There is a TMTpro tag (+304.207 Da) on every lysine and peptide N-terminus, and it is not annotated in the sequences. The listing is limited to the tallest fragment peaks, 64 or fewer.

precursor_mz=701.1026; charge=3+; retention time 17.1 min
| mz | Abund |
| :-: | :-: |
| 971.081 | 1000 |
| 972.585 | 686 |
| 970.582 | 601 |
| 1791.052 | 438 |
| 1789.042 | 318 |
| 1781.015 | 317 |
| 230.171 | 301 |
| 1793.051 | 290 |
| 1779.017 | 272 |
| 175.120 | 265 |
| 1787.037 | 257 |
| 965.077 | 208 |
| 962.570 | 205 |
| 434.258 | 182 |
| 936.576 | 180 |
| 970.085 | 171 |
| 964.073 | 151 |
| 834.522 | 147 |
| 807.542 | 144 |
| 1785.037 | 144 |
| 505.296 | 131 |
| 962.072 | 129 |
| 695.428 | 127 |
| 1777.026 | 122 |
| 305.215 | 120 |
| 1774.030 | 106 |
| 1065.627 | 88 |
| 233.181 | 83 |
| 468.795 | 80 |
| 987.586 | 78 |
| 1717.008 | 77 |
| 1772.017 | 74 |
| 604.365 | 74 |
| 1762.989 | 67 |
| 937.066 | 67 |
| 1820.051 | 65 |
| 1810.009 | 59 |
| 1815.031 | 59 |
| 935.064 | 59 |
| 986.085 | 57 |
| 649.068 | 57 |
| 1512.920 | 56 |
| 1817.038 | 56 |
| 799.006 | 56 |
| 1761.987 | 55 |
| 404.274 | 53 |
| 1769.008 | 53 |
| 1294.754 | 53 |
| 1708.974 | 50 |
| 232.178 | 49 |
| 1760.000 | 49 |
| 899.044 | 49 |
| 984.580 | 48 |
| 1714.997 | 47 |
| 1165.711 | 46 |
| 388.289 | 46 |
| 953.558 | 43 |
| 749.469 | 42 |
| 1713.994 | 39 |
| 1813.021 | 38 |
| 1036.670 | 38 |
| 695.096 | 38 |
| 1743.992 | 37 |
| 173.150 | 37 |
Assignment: EAVKEESIKR 99%
Monoisotopic mass: 2100.2724 Da; Mass error: +6.4 ppm; Share of listed intensity explained: 20%; Bond coverage: 7 of 9; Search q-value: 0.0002; Observed mass: 2100.286 Da
Ions assigned:
| m/z | ion |
|---|---|
| 175.120 | y1 |
| 434.258 | b1 |
| 936.576 | y5 |
| 834.522 | y9^2+ |
| 807.542 | y4 |
| 505.296 | b2 |
| 695.428 | p-NH3^3+ |
| 305.215 | intact tag |
| 1065.627 | y6 |
| 468.795 | y5^2+ |
| 604.365 | b3 |
| 799.006 | y8^2+ |
| 404.274 | y4^2+ |
| 1294.754 | b6 |
| 1165.711 | b5 |
| 749.469 | y7^2+ |
| 1036.670 | b4 |
| 695.096 | p-H2O^3+ |

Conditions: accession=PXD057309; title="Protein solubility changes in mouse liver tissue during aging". Sample source (organism): Mus musculus. Conditions of this sample: run type: fraction series; material: liver; fraction: 40. Digestion of the proteins employed trypsin. The mass spectrometer used was Orbitrap Exploris 480, with HCD as the fragmentation method.